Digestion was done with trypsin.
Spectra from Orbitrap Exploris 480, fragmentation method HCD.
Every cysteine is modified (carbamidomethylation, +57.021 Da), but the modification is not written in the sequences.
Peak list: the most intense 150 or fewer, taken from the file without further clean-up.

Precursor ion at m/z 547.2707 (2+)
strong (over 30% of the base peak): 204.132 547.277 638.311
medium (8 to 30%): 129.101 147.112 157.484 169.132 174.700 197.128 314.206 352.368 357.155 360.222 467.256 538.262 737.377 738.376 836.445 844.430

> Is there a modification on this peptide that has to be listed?
No.

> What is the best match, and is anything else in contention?
CPVVYDGVGK
ID confidence: high
Also possible: nothing close

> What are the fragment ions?
638.311 is y6 | 204.132 is y2 | 737.377 is y7 | 538.262 is precursor-18^2 | 357.155 is b3 | 836.445 is y8 | 147.112 is y1 | 467.256 is y9^2 | 129.101 is y1-18 | 169.132 is int(PV-28) | 197.128 is int(PV) | 738.376 is y7 isotope | 360.222 is y4

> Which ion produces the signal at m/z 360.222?
The ion y4 accounts for m/z 360.222: the last 4 residues (GVGK), charge 1+.